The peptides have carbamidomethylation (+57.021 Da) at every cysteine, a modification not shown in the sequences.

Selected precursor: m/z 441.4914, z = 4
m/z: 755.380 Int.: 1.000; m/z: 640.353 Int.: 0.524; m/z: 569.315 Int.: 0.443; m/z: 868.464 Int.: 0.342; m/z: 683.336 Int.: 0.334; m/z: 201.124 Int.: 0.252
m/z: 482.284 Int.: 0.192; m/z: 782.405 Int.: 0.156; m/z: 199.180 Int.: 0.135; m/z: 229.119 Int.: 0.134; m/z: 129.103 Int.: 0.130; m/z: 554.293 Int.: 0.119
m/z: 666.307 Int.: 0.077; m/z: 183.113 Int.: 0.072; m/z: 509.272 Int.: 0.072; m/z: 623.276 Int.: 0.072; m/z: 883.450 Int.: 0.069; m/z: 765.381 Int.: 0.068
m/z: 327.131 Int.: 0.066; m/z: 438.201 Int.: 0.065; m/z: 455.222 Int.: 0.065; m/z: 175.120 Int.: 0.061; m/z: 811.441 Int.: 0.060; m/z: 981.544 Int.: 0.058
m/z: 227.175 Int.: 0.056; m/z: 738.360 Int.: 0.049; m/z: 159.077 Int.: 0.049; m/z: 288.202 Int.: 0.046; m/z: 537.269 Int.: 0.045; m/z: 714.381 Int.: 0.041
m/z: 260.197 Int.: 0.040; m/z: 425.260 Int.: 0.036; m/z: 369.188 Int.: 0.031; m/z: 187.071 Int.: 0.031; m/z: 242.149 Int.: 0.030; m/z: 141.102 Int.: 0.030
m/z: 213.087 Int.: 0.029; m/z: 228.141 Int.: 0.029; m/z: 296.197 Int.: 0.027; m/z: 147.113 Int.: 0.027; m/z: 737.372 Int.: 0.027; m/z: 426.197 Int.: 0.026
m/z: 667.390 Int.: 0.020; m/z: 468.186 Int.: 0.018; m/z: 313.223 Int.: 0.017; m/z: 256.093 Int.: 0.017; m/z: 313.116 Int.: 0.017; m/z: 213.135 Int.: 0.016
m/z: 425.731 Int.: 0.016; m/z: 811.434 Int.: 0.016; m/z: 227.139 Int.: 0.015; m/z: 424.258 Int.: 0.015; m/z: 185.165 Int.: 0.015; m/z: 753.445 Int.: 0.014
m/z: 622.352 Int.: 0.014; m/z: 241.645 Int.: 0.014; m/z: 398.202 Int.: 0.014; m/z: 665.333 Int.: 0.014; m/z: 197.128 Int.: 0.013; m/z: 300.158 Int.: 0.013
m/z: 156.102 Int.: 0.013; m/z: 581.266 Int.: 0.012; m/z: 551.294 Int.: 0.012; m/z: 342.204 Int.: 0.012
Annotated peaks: y1 = 175.12, y2 = 288.20, y3 = 425.26, y3++ = 213.14, y4 = 482.28, y4++ = 241.65, y5 = 569.32, y6 = 640.35, y7 = 755.38, y8 = 868.46, y9 = 981.54, b2 = 229.12, b6 = 683.34, b7 = 782.41, y7-H2O = 737.37, y7-NH3 = 738.36, y7-H2O++ = 369.19, y8-H2O++ = 425.73, b6-NH3 = 666.31, b7-NH3 = 765.38, a2 = 201.12, int(AS) = 159.08, int(DA) = 187.07, int(LL-CO) = 199.18, int(PD) = 213.09, int(LL) = 227.18, int(LDA) = 300.16, int(PDN) = 327.13, int(LLD) = 342.20, int(PDNV) = 426.20, int(KPDN) = 455.22
Putative peptide: DIKPDNVLLDASGHIR (very high, 99%)
Modified residues: none; Formula: C76H127N23O25; Calculated mass: 1761.9373 Da; Share of listed intensity explained: 79%; Bonds covered: 11 of 15; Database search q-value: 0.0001; Precursor neutral mass: 1761.936 Da

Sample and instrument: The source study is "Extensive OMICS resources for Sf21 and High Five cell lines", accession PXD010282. Organisms in this study: Spodoptera frugiperda and Trichoplusia ni. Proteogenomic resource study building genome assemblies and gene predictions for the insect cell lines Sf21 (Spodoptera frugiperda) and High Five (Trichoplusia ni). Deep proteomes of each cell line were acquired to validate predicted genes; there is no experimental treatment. The sample: strain: High Five; material: cells; extract: tryptic peptides, high pH reversed-phase prefractionated; method: MaxQuant Andromeda peak list, HCD FTMS. Proteolytic enzyme: trypsin. These are deconvoluted peaks, so an ion of higher charge, the precursor included, can appear at its 1+ m/z.